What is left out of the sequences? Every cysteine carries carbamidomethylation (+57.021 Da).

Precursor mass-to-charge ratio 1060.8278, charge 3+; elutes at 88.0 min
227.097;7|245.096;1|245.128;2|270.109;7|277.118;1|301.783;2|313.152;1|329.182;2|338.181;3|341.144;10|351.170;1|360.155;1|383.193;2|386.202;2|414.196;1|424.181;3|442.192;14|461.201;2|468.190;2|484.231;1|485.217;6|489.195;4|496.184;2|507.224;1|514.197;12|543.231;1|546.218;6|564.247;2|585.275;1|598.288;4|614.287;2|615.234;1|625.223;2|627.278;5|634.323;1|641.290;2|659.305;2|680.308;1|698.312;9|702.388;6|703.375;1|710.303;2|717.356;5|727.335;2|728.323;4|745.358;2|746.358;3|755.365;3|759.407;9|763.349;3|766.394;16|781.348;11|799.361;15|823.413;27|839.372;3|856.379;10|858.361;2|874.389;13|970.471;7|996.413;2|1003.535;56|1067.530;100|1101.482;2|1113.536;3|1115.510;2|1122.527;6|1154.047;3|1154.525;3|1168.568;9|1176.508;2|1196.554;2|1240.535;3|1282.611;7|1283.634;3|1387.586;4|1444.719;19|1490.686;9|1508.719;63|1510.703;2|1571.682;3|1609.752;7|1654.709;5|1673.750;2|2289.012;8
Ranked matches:
1) SQLGPDFEPM(ox)GPDLATPENTPFGPALM(ox)YR	99%
PTMs: oxidation on M10 and oxidation on M27
Theoretical neutral mass: 3179.4580 Da
Intensity explained: 77%
Cleavages seen: 16 of 28
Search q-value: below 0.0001
From protein: Zn(2)-C6 fungal-type domain-containing protein (SMACR_01695, A0A8S9A1X3)
Observed mass: 3179.462 Da
Order taken from the database: S1-L3, P5-D6, P9-D13, L14-A15, P17-E18, P24-L26, Y28-R29
Peak assignments: y9 (1067.530), y13 (1508.719), y9-CH4SO (1003.535), y7 (823.413), y13-CH4SO (1444.719), y6 (766.394), internal TPEN (442.192), b8 (874.389), internal PM(ox)GPD (514.197), b8-H2O (856.379), internal PEN (341.144), y13-H2O (1490.686), y10 (1168.568), y8 (970.471), y11 (1282.611), internal GPD (270.109), y14 (1609.752), y6-CH4SO (702.388), y3 (485.217), b16-H2O (1654.709), a7 (717.356), internal PM(ox)GPDL (627.278), b6 (598.288), internal PDFE (489.195), b13 (1387.586), b7-NH3 (728.323), y13-NH3++ (746.358), y2 (338.181), b15 (1571.682), y21++ (1154.047), b3 (329.182), b7-H2O (727.335), internal PF (245.128), internal LGPD (383.193), y3-NH3 (468.190), b7 (745.358), b4 (386.202), internal FE (277.118), internal PM(ox) (245.096), internal NTP (313.152), internal PDF (360.155)

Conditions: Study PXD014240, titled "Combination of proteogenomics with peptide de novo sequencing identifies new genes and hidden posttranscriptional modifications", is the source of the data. Sample origin: Sordaria macrospora. Sample conditions: strain: R19027 (wild type); genotype: wild type; genome: PRJNA391581; material: mycelium; time: 7 days; medium: BMM liquid medium; method: trypsin digestion, pH 8. Cleaved with trypsin.